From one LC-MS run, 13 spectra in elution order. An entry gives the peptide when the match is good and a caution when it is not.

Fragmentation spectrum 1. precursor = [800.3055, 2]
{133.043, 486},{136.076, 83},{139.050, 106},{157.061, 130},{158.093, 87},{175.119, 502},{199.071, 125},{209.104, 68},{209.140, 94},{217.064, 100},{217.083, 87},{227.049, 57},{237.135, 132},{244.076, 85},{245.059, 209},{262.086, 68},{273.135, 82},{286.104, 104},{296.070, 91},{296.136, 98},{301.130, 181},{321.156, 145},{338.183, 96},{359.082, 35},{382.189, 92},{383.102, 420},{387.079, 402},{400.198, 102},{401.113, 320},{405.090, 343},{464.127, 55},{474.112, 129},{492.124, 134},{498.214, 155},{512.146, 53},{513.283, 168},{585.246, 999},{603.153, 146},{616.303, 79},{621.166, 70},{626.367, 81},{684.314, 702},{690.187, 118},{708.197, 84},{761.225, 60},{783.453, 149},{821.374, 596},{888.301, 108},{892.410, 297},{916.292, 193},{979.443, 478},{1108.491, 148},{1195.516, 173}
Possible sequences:
1) C(pyrocam)TC(cam)SESAHVSC(cam)YR, moderate
Observed mass: 1598.596 Da
Identified fragments:
{133.043, 486} "imm(C(cam))",{136.076, 83} "imm(Y)",{139.050, 106} "none",{157.061, 130} "none",{158.093, 87} "y1-NH3",{175.119, 502} "y1",{199.071, 125} "internal SE-H2O",{209.104, 68} "internal AH",{209.140, 94} "internal HV-CO",{217.064, 100} "a2",{217.083, 87} "internal SE",{227.049, 57} "b2-H2O",{237.135, 132} "internal HV",{244.076, 85} "internal TC(cam)-H2O",{245.059, 209} "b2",{262.086, 68} "internal TC(cam)",{273.135, 82} "none",{286.104, 104} "none",{296.070, 91} "none",{296.136, 98} "internal SAH",{301.130, 181} "none",{321.156, 145} "y2-NH3",{338.183, 96} "y2",{359.082, 35} "none",{382.189, 92} "none",{383.102, 420} "none",{387.079, 402} "b3-H2O",{400.198, 102} "none",{401.113, 320} "none",{405.090, 343} "b3",{464.127, 55} "a4",{474.112, 129} "b4-H2O",{492.124, 134} "b4",{498.214, 155} "y3",{512.146, 53} "none",{513.283, 168} "none",{585.246, 999} "y4",{603.153, 146} "b5-H2O",{616.303, 79} "none",{621.166, 70} "b5",{626.367, 81} "none",{684.314, 702} "y5",{690.187, 118} "b6-H2O",{708.197, 84} "b6",{761.225, 60} "b7-H2O",{783.453, 149} "none",{821.374, 596} "y6",{888.301, 108} "a8",{892.410, 297} "y7",{916.292, 193} "b8",{979.443, 478} "y8",{1108.491, 148} "y9",{1195.516, 173} "y10"

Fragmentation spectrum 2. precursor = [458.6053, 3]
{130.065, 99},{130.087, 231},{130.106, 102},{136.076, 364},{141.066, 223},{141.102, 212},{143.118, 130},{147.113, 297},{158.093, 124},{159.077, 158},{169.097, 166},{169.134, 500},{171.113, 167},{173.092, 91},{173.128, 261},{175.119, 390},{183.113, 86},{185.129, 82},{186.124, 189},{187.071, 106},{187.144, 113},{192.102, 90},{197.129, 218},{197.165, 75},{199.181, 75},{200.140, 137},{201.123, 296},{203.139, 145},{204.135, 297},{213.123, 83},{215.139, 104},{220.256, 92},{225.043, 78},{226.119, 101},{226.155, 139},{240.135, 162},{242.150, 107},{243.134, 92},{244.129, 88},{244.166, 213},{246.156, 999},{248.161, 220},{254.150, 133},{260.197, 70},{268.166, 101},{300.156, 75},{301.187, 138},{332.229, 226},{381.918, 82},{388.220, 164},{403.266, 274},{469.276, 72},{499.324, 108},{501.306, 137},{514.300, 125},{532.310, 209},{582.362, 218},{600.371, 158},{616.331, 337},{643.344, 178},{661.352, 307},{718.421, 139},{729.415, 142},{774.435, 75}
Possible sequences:
1) KSLLGTLEEAK(cam)K, moderate
Observed mass: 1372.794 Da
Identified fragments:
{130.065, 99} "none",{130.087, 231} "y1-NH3",{130.106, 102} "none",{136.076, 364} "none",{141.066, 223} "none",{141.102, 212} "none",{143.118, 130} "none",{147.113, 297} "y1",{158.093, 124} "none",{159.077, 158} "none",{169.097, 166} "none",{169.134, 500} "none",{171.113, 167} "none",{173.092, 91} "none",{173.128, 261} "none",{175.119, 390} "none",{183.113, 86} "none",{185.129, 82} "none",{186.124, 189} "none",{187.071, 106} "none",{187.144, 113} "none",{192.102, 90} "none",{197.129, 218} "none",{197.165, 75} "none",{199.181, 75} "none",{200.140, 137} "none",{201.123, 296} "none",{203.139, 145} "none",{204.135, 297} "none",{213.123, 83} "none",{215.139, 104} "none",{220.256, 92} "none",{225.043, 78} "none",{226.119, 101} "none",{226.155, 139} "none",{240.135, 162} "none",{242.150, 107} "none",{243.134, 92} "none",{244.129, 88} "none",{244.166, 213} "none",{246.156, 999} "none",{248.161, 220} "none",{254.150, 133} "none",{260.197, 70} "none",{268.166, 101} "none",{300.156, 75} "none",{301.187, 138} "none",{332.229, 226} "y2",{381.918, 82} "none",{388.220, 164} "none",{403.266, 274} "y3",{469.276, 72} "none",{499.324, 108} "b5",{501.306, 137} "none",{514.300, 125} "y4-H2O",{532.310, 209} "y4",{582.362, 218} "b6-H2O",{600.371, 158} "b6",{616.331, 337} "none",{643.344, 178} "y5-H2O",{661.352, 307} "y5",{718.421, 139} "none",{729.415, 142} "none",{774.435, 75} "y6"

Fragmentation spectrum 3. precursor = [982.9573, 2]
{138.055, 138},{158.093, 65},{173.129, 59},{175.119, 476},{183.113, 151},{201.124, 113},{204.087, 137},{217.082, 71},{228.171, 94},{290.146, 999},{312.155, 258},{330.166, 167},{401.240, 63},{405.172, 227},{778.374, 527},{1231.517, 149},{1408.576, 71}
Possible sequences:
1) ISEVKEEQEDPYLN(deam)DR, strong
Chemical formula: C83H129N21O34
Organism: Equus caballus
Observed mass: 1963.900 Da
Residues the ladder does not order: I1-S2, V4-K5, E6-D10, P11-L13
Identified fragments:
{138.055, 138} "none",{158.093, 65} "y1-NH3",{173.129, 59} "a2",{175.119, 476} "y1",{183.113, 151} "b2-H2O",{201.124, 113} "b2",{204.087, 137} "none",{217.082, 71} "internal SE",{228.171, 94} "internal VK",{290.146, 999} "y2",{312.155, 258} "b3-H2O",{330.166, 167} "b3",{401.240, 63} "none",{405.172, 227} "y3",{778.374, 527} "y6",{1231.517, 149} "none",{1408.576, 71} "y11"

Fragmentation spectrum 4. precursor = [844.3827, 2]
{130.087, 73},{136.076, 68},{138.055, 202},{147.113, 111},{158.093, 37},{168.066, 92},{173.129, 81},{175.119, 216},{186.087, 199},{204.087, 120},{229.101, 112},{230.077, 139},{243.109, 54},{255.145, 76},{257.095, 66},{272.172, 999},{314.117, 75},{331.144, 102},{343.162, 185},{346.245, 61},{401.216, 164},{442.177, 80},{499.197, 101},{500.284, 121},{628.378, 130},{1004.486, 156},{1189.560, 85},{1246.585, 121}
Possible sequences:
1) C(pyrocam)IGQGGQC(cam)SEKVEPR, moderate
Observed mass: 1686.751 Da
Identified fragments:
{130.087, 73} "none",{136.076, 68} "none",{138.055, 202} "none",{147.113, 111} "none",{158.093, 37} "y1-NH3",{168.066, 92} "none",{173.129, 81} "none",{175.119, 216} "y1",{186.087, 199} "internal GQ",{204.087, 120} "none",{229.101, 112} "a2",{230.077, 139} "none",{243.109, 54} "internal GQG",{255.145, 76} "y2-NH3",{257.095, 66} "b2",{272.172, 999} "y2",{314.117, 75} "b3",{331.144, 102} "none",{343.162, 185} "none",{346.245, 61} "none",{401.216, 164} "y3",{442.177, 80} "b4",{499.197, 101} "b5",{500.284, 121} "y4",{628.378, 130} "y5",{1004.486, 156} "y8",{1189.560, 85} "y10",{1246.585, 121} "y11"

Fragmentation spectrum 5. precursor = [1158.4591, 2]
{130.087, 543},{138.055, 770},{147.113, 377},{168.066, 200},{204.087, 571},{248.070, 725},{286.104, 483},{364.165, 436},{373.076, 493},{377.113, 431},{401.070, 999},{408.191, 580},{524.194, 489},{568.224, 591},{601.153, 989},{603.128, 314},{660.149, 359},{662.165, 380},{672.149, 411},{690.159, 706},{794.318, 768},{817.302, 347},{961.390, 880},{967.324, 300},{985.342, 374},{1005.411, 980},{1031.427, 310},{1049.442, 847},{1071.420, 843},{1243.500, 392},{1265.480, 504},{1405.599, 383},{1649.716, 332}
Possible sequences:
1) SC(cam)ESDSPFPVHPGTPEC(cam)C(cam)TK with an aluminium ion in place of three protons (+23.958 Da) (unlocalised), weak
Observed mass: 2314.904 Da
Identified fragments:
{130.087, 543} "y1-NH3",{138.055, 770} "none",{147.113, 377} "y1",{168.066, 200} "none",{204.087, 571} "none",{248.070, 725} "b2",{286.104, 483} "none",{364.165, 436} "none",{373.076, 493} "a3",{377.113, 431} "none",{401.070, 999} "b3",{408.191, 580} "y3",{524.194, 489} "none",{568.224, 591} "y4",{601.153, 989} "none",{603.128, 314} "b5",{660.149, 359} "none",{662.165, 380} "a6",{672.149, 411} "b6-H2O",{690.159, 706} "b6",{794.318, 768} "y6",{817.302, 347} "none",{961.390, 880} "none",{967.324, 300} "none",{985.342, 374} "none",{1005.411, 980} "none",{1031.427, 310} "y9-H2O",{1049.442, 847} "y9",{1071.420, 843} "none",{1243.500, 392} "none",{1265.480, 504} "none",{1405.599, 383} "none",{1649.716, 332} "none"

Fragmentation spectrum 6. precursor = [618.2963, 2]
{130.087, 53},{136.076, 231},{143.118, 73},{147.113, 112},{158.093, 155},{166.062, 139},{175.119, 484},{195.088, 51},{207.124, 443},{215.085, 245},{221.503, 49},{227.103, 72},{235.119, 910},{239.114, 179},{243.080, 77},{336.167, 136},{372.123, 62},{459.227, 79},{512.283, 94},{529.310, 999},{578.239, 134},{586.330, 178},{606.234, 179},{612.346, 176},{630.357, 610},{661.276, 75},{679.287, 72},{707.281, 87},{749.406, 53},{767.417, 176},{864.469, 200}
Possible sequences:
1) C(pyrocam)VEPHTPSGLR, moderate
Observed mass: 1234.578 Da
Identified fragments:
{130.087, 53} "none",{136.076, 231} "none",{143.118, 73} "none",{147.113, 112} "none",{158.093, 155} "y1-NH3",{166.062, 139} "none",{175.119, 484} "y1",{195.088, 51} "none",{207.124, 443} "internal PH-CO",{215.085, 245} "a2",{221.503, 49} "none",{227.103, 72} "internal EP",{235.119, 910} "internal PH",{239.114, 179} "internal HT",{243.080, 77} "b2",{336.167, 136} "internal PHT",{372.123, 62} "b3",{459.227, 79} "none",{512.283, 94} "y5-NH3",{529.310, 999} "y5",{578.239, 134} "a5",{586.330, 178} "none",{606.234, 179} "b5",{612.346, 176} "y6-H2O",{630.357, 610} "y6",{661.276, 75} "none",{679.287, 72} "a6",{707.281, 87} "b6",{749.406, 53} "y7-H2O",{767.417, 176} "y7",{864.469, 200} "y8"

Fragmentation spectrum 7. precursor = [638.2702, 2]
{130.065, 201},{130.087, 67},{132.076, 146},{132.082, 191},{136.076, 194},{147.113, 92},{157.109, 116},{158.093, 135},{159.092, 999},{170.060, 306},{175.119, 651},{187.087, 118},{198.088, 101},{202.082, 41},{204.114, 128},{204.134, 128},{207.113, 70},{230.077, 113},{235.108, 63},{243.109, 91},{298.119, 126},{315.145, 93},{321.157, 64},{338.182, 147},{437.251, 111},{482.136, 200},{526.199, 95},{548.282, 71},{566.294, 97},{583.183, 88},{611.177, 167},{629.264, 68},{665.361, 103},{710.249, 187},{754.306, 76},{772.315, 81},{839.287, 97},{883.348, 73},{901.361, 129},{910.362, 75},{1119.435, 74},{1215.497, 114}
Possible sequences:
1) WQEEVEVYR with a calcium ion in place of two protons (+37.947 Da); the site is not settled, strong
Organism: Equus caballus
Observed mass: 1274.526 Da
Identified fragments:
{130.065, 201} "none",{130.087, 67} "none",{132.076, 146} "none",{132.082, 191} "none",{136.076, 194} "imm(Y)",{147.113, 92} "none",{157.109, 116} "y1-H2O",{158.093, 135} "y1-NH3",{159.092, 999} "imm(W)",{170.060, 306} "none",{175.119, 651} "y1",{187.087, 118} "none",{198.088, 101} "none",{202.082, 41} "none",{204.114, 128} "none",{204.134, 128} "none",{207.113, 70} "none",{230.077, 113} "none",{235.108, 63} "none",{243.109, 91} "none",{298.119, 126} "b2-NH3",{315.145, 93} "b2",{321.157, 64} "y2-NH3",{338.182, 147} "y2",{437.251, 111} "y3",{482.136, 200} "b3",{526.199, 95} "none",{548.282, 71} "y4-H2O",{566.294, 97} "y4",{583.183, 88} "a4",{611.177, 167} "b4",{629.264, 68} "precursor-H2O 2+",{665.361, 103} "y5",{710.249, 187} "b5",{754.306, 76} "none",{772.315, 81} "none",{839.287, 97} "b6",{883.348, 73} "none",{901.361, 129} "none",{910.362, 75} "none",{1119.435, 74} "none",{1215.497, 114} "none"

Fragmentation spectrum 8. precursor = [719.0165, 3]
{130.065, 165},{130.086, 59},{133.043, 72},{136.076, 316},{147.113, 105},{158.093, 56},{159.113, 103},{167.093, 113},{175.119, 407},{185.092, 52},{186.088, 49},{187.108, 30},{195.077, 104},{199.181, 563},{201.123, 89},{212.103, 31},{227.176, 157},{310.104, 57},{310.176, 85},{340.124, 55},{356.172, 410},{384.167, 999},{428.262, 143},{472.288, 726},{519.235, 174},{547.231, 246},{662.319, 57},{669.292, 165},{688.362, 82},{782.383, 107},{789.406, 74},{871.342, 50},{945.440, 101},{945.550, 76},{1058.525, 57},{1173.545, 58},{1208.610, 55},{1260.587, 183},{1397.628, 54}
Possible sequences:
1) LISVDTEHSDIYLQN(-nh3)GPDR, weak
2) LISVDTEHSDIYLQ(-nh3)NGPDR, very weak
Observed mass: 2154.028 Da
Identified fragments (first sequence):
{130.065, 165} "none",{130.086, 59} "none",{133.043, 72} "none",{136.076, 316} "imm(Y)",{147.113, 105} "none",{158.093, 56} "y1-NH3",{159.113, 103} "none",{167.093, 113} "none",{175.119, 407} "y1",{185.092, 52} "none",{186.088, 49} "none",{187.108, 30} "none",{195.077, 104} "none",{199.181, 563} "a2",{201.123, 89} "none",{212.103, 31} "none",{227.176, 157} "b2",{310.104, 57} "none",{310.176, 85} "none",{340.124, 55} "internal HSD",{356.172, 410} "none",{384.167, 999} "none",{428.262, 143} "none",{472.288, 726} "none",{519.235, 174} "none",{547.231, 246} "none",{662.319, 57} "none",{669.292, 165} "y6",{688.362, 82} "none",{782.383, 107} "y7",{789.406, 74} "none",{871.342, 50} "none",{945.440, 101} "y8",{945.550, 76} "none",{1058.525, 57} "y9",{1173.545, 58} "y10",{1208.610, 55} "none",{1260.587, 183} "y11",{1397.628, 54} "y12"

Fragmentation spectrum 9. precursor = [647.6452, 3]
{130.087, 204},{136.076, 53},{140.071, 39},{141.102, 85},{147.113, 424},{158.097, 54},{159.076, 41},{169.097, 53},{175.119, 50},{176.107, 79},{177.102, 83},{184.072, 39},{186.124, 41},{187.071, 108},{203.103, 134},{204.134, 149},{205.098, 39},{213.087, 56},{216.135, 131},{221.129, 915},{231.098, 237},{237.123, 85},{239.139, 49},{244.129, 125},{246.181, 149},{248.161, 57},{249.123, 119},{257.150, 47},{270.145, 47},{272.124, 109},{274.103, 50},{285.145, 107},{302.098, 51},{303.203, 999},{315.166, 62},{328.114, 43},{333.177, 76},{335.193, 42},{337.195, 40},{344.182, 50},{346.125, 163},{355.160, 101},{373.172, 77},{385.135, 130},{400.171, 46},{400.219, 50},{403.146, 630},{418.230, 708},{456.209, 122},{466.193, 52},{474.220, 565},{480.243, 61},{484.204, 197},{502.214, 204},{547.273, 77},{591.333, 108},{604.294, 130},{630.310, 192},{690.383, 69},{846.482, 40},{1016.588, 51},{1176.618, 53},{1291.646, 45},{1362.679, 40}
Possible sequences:
1) TFGSGEADC(cam)GLRPLFE(cam)K, moderate
2) TFGSGEADC(cam)GLRPLFEK(cam), very weak
Observed mass: 1939.914 Da
Identified fragments (first sequence):
{130.087, 204} "y1-NH3",{136.076, 53} "none",{140.071, 39} "none",{141.102, 85} "none",{147.113, 424} "y1",{158.097, 54} "none",{159.076, 41} "none",{169.097, 53} "none",{175.119, 50} "none",{176.107, 79} "none",{177.102, 83} "none",{184.072, 39} "none",{186.124, 41} "none",{187.071, 108} "none",{203.103, 134} "none",{204.134, 149} "none",{205.098, 39} "none",{213.087, 56} "none",{216.135, 131} "none",{221.129, 915} "a2",{231.098, 237} "none",{237.123, 85} "none",{239.139, 49} "none",{244.129, 125} "none",{246.181, 149} "none",{248.161, 57} "none",{249.123, 119} "b2",{257.150, 47} "none",{270.145, 47} "none",{272.124, 109} "none",{274.103, 50} "internal SGE",{285.145, 107} "none",{302.098, 51} "none",{303.203, 999} "none",{315.166, 62} "y2-H2O",{328.114, 43} "none",{333.177, 76} "y2",{335.193, 42} "none",{337.195, 40} "none",{344.182, 50} "none",{346.125, 163} "none",{355.160, 101} "none",{373.172, 77} "none",{385.135, 130} "none",{400.171, 46} "none",{400.219, 50} "none",{403.146, 630} "none",{418.230, 708} "none",{456.209, 122} "none",{466.193, 52} "none",{474.220, 565} "none",{480.243, 61} "y3",{484.204, 197} "none",{502.214, 204} "none",{547.273, 77} "none",{591.333, 108} "none",{604.294, 130} "none",{630.310, 192} "none",{690.383, 69} "y5",{846.482, 40} "y6",{1016.588, 51} "y8",{1176.618, 53} "y9",{1291.646, 45} "y10",{1362.679, 40} "y11"

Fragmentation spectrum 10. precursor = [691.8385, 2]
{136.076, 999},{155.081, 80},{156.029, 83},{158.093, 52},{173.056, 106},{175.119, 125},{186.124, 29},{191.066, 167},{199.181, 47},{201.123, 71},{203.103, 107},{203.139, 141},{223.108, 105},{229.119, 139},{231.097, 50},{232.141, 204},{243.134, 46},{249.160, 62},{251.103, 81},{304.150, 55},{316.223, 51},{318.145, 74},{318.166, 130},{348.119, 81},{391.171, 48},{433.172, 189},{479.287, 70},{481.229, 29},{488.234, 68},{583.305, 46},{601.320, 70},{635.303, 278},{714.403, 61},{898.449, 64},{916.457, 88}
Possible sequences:
1) TEKELLDSYIDG, very strong
Chemical formula: C60H95N13O24
Organism: Equus caballus
Observed mass: 1381.662 Da
Residues the ladder does not order: T1-E2, K3-E4, D7-S8, D11-G12
Identified fragments:
{136.076, 999} "imm(Y)",{155.081, 80} "none",{156.029, 83} "none",{158.093, 52} "none",{173.056, 106} "y2-H2O",{175.119, 125} "none",{186.124, 29} "none",{191.066, 167} "y2",{199.181, 47} "none",{201.123, 71} "internal LD-CO",{203.103, 107} "a2",{203.139, 141} "none",{223.108, 105} "internal SY-CO",{229.119, 139} "internal LD",{231.097, 50} "b2",{232.141, 204} "none",{243.134, 46} "internal EL",{249.160, 62} "none",{251.103, 81} "internal SY",{304.150, 55} "y3",{316.223, 51} "none",{318.145, 74} "none",{318.166, 130} "none",{348.119, 81} "none",{391.171, 48} "none",{433.172, 189} "none",{479.287, 70} "none",{481.229, 29} "none",{488.234, 68} "b4",{583.305, 46} "b5-H2O",{601.320, 70} "b5",{635.303, 278} "none",{714.403, 61} "b6",{898.449, 64} "b8-H2O",{916.457, 88} "b8"

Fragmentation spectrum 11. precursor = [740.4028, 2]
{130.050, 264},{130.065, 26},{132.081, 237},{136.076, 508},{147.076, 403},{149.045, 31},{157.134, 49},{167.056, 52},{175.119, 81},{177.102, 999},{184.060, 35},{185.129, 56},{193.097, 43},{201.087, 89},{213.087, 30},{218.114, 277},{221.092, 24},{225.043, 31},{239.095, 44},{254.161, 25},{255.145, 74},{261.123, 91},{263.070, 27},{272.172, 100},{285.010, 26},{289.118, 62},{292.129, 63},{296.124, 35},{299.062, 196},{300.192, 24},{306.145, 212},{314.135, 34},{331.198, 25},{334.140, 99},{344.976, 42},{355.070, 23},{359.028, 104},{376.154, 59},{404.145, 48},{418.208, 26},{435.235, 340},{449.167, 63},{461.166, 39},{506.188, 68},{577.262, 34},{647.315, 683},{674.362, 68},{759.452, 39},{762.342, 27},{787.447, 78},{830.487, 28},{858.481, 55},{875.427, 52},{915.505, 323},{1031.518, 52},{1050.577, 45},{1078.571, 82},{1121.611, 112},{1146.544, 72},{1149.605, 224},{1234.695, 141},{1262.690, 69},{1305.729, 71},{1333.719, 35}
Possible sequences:
1) RPYSVAIAGYALAQ, very strong
Chemical formula: C68H106N18O19
Organism: Equus caballus
Observed mass: 1478.791 Da
Residues the ladder does not order: R1-P2, Y3-A6
Identified fragments:
{130.050, 264} "y1-NH3",{130.065, 26} "none",{132.081, 237} "none",{136.076, 508} "imm(Y)",{147.076, 403} "y1",{149.045, 31} "none",{157.134, 49} "none",{167.056, 52} "none",{175.119, 81} "none",{177.102, 999} "none",{184.060, 35} "none",{185.129, 56} "none",{193.097, 43} "none",{201.087, 89} "y2-NH3",{213.087, 30} "none",{218.114, 277} "y2",{221.092, 24} "none",{225.043, 31} "none",{239.095, 44} "none",{254.161, 25} "b2",{255.145, 74} "none",{261.123, 91} "none",{263.070, 27} "none",{272.172, 100} "none",{285.010, 26} "none",{289.118, 62} "none",{292.129, 63} "internal AGY",{296.124, 35} "none",{299.062, 196} "none",{300.192, 24} "none",{306.145, 212} "none",{314.135, 34} "none",{331.198, 25} "y3",{334.140, 99} "none",{344.976, 42} "none",{355.070, 23} "none",{359.028, 104} "none",{376.154, 59} "none",{404.145, 48} "none",{418.208, 26} "none",{435.235, 340} "none",{449.167, 63} "none",{461.166, 39} "none",{506.188, 68} "none",{577.262, 34} "none",{647.315, 683} "none",{674.362, 68} "b6",{759.452, 39} "a7",{762.342, 27} "none",{787.447, 78} "b7",{830.487, 28} "a8",{858.481, 55} "b8",{875.427, 52} "none",{915.505, 323} "b9",{1031.518, 52} "none",{1050.577, 45} "a10",{1078.571, 82} "b10",{1121.611, 112} "a11",{1146.544, 72} "none",{1149.605, 224} "b11",{1234.695, 141} "a12",{1262.690, 69} "b12",{1305.729, 71} "a13",{1333.719, 35} "b13"

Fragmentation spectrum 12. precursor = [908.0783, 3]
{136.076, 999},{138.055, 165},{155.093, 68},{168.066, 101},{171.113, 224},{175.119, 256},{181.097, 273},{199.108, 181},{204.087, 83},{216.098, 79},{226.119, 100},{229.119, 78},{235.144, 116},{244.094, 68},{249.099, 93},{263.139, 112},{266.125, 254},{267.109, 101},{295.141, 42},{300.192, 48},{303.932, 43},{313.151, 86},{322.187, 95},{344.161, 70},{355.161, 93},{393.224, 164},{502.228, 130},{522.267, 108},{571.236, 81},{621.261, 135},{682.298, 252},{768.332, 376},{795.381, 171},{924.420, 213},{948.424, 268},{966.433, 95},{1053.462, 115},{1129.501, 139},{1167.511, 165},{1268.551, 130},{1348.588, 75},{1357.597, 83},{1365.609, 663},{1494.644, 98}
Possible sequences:
1) HQPQ(deam)EFPTYVEPTNEEIC(cam)EAFR, moderate
2) HQ(deam)PQEFPTYVEPTNEEIC(cam)EAFR, very weak
Organism: Equus caballus
Observed mass: 2721.213 Da
Identified fragments (first sequence):
{136.076, 999} "imm(Y)",{138.055, 165} "none",{155.093, 68} "none",{168.066, 101} "none",{171.113, 224} "internal PT-CO",{175.119, 256} "y1",{181.097, 273} "internal PT-H2O",{199.108, 181} "internal PT",{204.087, 83} "none",{216.098, 79} "internal TN",{226.119, 100} "internal QP",{229.119, 78} "internal VE",{235.144, 116} "internal YV-CO",{244.094, 68} "internal NE",{249.099, 93} "b2-NH3",{263.139, 112} "internal YV",{266.125, 254} "b2",{267.109, 101} "none",{295.141, 42} "internal PTN-H2O",{300.192, 48} "none",{303.932, 43} "none",{313.151, 86} "internal PTN",{322.187, 95} "y2",{344.161, 70} "none",{355.161, 93} "internal QPQ(deam)",{393.224, 164} "y3",{502.228, 130} "none",{522.267, 108} "y4",{571.236, 81} "internal PTNEE",{621.261, 135} "b5",{682.298, 252} "y5",{768.332, 376} "b6",{795.381, 171} "y6",{924.420, 213} "y7",{948.424, 268} "b8-H2O",{966.433, 95} "b8",{1053.462, 115} "y8",{1129.501, 139} "b9",{1167.511, 165} "y9",{1268.551, 130} "y10",{1348.588, 75} "y11-NH3",{1357.597, 83} "b11",{1365.609, 663} "y11",{1494.644, 98} "y12"

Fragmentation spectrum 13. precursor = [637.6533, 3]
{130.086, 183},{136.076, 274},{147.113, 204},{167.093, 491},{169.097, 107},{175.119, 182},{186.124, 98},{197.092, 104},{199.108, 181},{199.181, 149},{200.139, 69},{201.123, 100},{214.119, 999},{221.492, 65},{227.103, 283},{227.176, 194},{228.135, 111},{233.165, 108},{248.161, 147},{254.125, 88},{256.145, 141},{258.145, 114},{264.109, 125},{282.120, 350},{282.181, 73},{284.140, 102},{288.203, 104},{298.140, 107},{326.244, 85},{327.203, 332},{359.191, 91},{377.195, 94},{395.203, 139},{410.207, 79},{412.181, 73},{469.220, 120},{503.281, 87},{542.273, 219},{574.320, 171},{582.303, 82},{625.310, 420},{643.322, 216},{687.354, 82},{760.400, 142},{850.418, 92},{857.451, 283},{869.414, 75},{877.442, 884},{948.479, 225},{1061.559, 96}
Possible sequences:
1) (cam)-HSIFTPEANPWANLEK, moderate
2) H(cam)SIFTPEANPWANLEK, very weak
Observed mass: 1909.938 Da
Identified fragments (first sequence):
{130.086, 183} "y1-NH3",{136.076, 274} "none",{147.113, 204} "y1",{167.093, 491} "a1",{169.097, 107} "none",{175.119, 182} "none",{186.124, 98} "none",{197.092, 104} "none",{199.108, 181} "none",{199.181, 149} "none",{200.139, 69} "none",{201.123, 100} "none",{214.119, 999} "none",{221.492, 65} "none",{227.103, 283} "none",{227.176, 194} "none",{228.135, 111} "none",{233.165, 108} "none",{248.161, 147} "none",{254.125, 88} "a2",{256.145, 141} "none",{258.145, 114} "y2-H2O",{264.109, 125} "b2-H2O",{282.120, 350} "b2",{282.181, 73} "none",{284.140, 102} "none",{288.203, 104} "none",{298.140, 107} "internal PEA",{326.244, 85} "none",{327.203, 332} "none",{359.191, 91} "none",{377.195, 94} "b3-H2O",{395.203, 139} "b3",{410.207, 79} "none",{412.181, 73} "internal PEAN",{469.220, 120} "internal ANPW",{503.281, 87} "y4",{542.273, 219} "b4",{574.320, 171} "y5",{582.303, 82} "internal PWANL",{625.310, 420} "b5-H2O",{643.322, 216} "b5",{687.354, 82} "none",{760.400, 142} "y6",{850.418, 92} "y15-NH3 2+",{857.451, 283} "y7",{869.414, 75} "b7",{877.442, 884} "none",{948.479, 225} "none",{1061.559, 96} "none"

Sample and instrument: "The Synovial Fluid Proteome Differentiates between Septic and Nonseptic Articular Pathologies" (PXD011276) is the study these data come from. Organism: Equus caballus. The study profiles the equine synovial fluid proteome to find protein markers that separate septic from non-septic joint disease, and osteoarthritis from osteochondrosis. Synovial fluid from clinically diagnosed horses and from healthy abattoir joints was compared by label-free quantitative proteomics. The runs here cover the healthy, osteoarthritis and osteochondrosis groups. The digestion used trypsin. Mass spectrometer: Q Exactive.